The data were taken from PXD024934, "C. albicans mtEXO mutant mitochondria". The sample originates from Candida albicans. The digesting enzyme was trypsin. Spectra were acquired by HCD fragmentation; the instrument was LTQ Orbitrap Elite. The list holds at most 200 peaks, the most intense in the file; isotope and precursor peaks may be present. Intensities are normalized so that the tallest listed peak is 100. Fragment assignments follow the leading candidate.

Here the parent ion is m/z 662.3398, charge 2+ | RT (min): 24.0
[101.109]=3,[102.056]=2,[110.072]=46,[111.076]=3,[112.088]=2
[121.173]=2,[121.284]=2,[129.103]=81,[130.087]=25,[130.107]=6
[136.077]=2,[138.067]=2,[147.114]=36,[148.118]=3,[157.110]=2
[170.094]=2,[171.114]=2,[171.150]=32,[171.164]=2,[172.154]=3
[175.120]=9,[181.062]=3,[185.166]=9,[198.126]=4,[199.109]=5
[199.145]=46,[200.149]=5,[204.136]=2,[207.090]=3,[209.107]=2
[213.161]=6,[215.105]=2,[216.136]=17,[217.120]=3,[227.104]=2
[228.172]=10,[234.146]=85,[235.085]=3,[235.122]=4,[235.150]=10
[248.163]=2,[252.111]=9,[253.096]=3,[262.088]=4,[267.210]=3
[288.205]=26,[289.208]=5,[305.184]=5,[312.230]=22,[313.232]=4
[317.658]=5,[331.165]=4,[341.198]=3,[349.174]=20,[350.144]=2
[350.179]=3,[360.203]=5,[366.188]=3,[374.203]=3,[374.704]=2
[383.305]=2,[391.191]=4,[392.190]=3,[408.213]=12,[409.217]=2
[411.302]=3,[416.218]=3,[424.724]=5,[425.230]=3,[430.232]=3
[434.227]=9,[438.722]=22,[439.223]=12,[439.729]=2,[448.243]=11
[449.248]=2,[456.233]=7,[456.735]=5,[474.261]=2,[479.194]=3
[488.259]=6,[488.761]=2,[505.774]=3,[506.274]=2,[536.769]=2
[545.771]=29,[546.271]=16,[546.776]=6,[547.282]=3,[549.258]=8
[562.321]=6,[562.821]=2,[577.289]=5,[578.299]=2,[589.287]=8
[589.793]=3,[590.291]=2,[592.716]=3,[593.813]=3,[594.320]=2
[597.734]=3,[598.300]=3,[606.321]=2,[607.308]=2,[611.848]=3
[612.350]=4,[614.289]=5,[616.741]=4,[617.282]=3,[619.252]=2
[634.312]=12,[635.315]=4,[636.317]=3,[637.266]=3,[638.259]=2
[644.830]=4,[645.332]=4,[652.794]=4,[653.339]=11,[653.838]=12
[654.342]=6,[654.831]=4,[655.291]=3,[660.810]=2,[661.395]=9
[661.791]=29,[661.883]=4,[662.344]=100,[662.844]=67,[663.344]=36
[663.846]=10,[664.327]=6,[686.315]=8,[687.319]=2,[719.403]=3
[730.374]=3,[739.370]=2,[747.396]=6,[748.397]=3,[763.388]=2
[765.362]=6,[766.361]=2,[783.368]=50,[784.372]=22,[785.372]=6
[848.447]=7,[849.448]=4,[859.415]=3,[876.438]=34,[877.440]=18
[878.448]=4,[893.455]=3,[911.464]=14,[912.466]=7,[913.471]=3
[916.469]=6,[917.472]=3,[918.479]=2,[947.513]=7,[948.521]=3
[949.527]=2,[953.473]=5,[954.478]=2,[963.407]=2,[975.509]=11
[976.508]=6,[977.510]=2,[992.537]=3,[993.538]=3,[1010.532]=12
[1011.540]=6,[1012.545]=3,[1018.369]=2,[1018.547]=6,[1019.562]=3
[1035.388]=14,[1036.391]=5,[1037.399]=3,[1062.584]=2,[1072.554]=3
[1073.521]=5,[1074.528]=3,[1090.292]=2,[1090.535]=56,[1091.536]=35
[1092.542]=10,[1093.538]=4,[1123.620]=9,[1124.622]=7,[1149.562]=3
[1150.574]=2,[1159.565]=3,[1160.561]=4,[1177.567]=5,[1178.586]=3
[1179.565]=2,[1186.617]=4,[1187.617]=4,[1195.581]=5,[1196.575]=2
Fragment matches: 147.114 y1; 234.146 y2; 349.174 y3; 448.243 y4; 577.289 y5; 916.469 y8; 1186.617 y10; 593.813 y10^2+; 252.111 b2; 408.213 b3; 634.312 b5; 317.658 b5^2+; 747.396 b6; 374.203 b6^2+; 876.438 b7; 438.722 b7^2+; 975.509 b8; 488.259 b8^2+; 1090.535 b9; 545.771 b9^2+; 1177.567 b10; 589.287 b10^2+; 129.103 y1-18; 130.087 y1-17; 216.136 y2-18; 217.120 y2-17; 331.165 y3-18; 430.232 y4-18; 235.085 b2-17; 391.191 b3-17; 617.282 b5-17; 730.374 b6-17; 859.415 b7-17; 536.769 b9-18^2+; 1159.565 b10-18; 719.403 a6; 848.447 a7; 947.513 a8; 653.339 parent-18^2+; 662.344 parent^2+; 199.109 int. PE-28; 215.105 int. VD; 227.104 int. PE; 101.109 Imm-K; 102.056 Imm-E; 110.072 Imm-H; 112.088 Imm-R-17; 111.076 Imm-H isotope; 130.107 y1-18 isotope; 148.118 y1 isotope; 235.150 y2 isotope; 350.179 y3 isotope; 374.704 b6^2+ isotope; 409.217 b3 isotope; 439.223 b7^2+ isotope; 439.729 b7^2+ 2nd isotope; 449.248 y4 isotope; 488.761 b8^2+ isotope; 546.271 b9^2+ isotope; 546.776 b9^2+ 2nd isotope; 547.282 b9^2+ 3rd isotope; 589.793 b10^2+ isotope; 590.291 b10^2+ 2nd isotope; 594.320 y10^2+ isotope; 635.315 b5 isotope; 636.317 b5 2nd isotope; 653.838 parent-18^2+ isotope; 654.342 parent-18^2+ 2nd isotope; 662.844 parent^2+ isotope; 663.344 parent^2+ 2nd isotope; 663.846 parent^2+ 3rd isotope; 748.397 b6 isotope; 849.448 a7 isotope; 877.440 b7 isotope; 878.448 b7 2nd isotope; 917.472 y8 isotope; 918.479 y8 2nd isotope; 948.521 a8 isotope; 949.527 a8 2nd isotope; 976.508 b8 isotope; 977.510 b8 2nd isotope; 1091.536 b9 isotope; 1092.542 b9 2nd isotope; 1093.538 b9 3rd isotope; 1160.561 b10-18 isotope; 1187.617 y10 isotope
First choice: HNRPEIEVDSK, probability 99%
Modified residues: none
Theoretical neutral mass: 1322.6579 Da
Precursor mass error: +5.4 ppm
Matched intensity: 62%
Cleavages seen: 9 of 10
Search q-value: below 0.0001
Protein's organism: Candida albicans
Observed mass: 1322.665 Da
Likely interfering peptide: VVIVKPHDEGTK [z=2] - 199.145 b2; 248.163 y2; 305.184 y3; 312.230 b3; 411.302 b4; 434.227 y4; 549.258 y5; 686.315 y6; 783.368 y7; 911.464 y8; 1010.532 y9; 1123.620 y10